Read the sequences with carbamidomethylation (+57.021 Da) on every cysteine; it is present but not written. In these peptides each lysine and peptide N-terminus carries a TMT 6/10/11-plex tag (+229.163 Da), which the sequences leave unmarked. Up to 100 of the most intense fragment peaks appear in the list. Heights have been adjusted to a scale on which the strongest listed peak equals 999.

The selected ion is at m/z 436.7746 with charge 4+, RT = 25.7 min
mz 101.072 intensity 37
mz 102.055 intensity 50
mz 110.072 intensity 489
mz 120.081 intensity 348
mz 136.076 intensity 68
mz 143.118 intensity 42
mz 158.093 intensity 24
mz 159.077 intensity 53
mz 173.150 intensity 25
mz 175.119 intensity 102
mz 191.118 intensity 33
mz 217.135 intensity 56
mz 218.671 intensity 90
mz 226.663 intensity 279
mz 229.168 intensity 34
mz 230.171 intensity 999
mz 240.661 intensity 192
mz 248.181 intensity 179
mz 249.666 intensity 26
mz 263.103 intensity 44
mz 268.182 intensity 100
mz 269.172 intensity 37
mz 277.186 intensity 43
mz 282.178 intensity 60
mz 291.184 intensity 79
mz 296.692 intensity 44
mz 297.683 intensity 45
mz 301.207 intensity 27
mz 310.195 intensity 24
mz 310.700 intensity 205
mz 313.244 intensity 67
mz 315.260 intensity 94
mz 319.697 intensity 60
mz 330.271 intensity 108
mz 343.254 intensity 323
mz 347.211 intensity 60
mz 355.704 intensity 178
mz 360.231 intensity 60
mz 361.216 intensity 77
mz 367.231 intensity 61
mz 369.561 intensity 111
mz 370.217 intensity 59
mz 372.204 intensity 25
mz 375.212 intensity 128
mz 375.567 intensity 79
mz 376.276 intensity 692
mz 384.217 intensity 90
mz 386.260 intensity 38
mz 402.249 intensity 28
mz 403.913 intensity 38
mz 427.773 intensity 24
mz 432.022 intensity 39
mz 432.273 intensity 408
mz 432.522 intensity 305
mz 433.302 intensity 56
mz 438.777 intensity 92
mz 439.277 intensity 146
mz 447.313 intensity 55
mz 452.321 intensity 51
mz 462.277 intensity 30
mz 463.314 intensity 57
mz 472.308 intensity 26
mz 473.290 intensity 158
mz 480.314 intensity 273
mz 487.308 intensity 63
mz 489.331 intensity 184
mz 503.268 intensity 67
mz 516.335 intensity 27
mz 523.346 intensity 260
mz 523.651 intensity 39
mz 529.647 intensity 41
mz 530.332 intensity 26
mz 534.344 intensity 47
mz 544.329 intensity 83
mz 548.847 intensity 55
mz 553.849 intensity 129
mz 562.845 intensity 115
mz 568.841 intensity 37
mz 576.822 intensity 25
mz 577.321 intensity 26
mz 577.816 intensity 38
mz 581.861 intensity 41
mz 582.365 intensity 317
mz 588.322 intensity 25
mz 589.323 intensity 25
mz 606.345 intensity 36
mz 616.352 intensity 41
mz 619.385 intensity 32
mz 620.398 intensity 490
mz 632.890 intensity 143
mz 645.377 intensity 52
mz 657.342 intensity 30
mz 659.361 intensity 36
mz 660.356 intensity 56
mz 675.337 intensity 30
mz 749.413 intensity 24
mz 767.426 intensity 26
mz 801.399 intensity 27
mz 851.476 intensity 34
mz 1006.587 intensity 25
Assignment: IHTGEKPFK
Probability: 50%
Alternative assignments: LHTGEKPFK 50%
Mass alone cannot separate the I and L versions.
Precursor neutral mass: 1743.069 Da
Matched peaks (best match): 102.055 is immonium E | 110.072 is immonium H | 120.081 is immonium F | 159.077 is int. TG | 230.171 is intact tag | 240.661 is b2(2+) | 282.178 is b3-18(2+) | 291.184 is b3(2+) | 310.700 is y3(2+) | 315.260 is a1 | 319.697 is b4(2+) | 343.254 is b1 | 375.212 is b5-18(2+) | 375.567 is b6(3+) | 376.276 is y1 | 384.217 is b5(2+) | 432.273 is precursor-18(4+) | 432.522 is precursor-17(4+) | 452.321 is a2 | 480.314 is b2 | 487.308 is int. EK | 489.331 is y4(2+) | 523.346 is y2 | 544.329 is int. GEK | 553.849 is y5(2+) | 562.845 is b6(2+) | 582.365 is y6(2+) | 620.398 is y3 | 632.890 is y7(2+) | 645.377 is int. TGEK | 749.413 is b5-18 | 767.426 is b5

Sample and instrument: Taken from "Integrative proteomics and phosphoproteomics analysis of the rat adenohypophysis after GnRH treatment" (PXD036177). This one is from Rattus norvegicus. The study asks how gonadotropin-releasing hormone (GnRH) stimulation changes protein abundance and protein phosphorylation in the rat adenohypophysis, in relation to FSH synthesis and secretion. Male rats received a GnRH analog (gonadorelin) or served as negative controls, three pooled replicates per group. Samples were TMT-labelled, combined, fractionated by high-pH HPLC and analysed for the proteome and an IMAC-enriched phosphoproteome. The sample: material: adenohypophysis; multiplexed conditions: negative control and GnRH (gonadorelin) treated. Digestion of the proteins employed trypsin. Instrument = Q Exactive HF; fragmentation = HCD.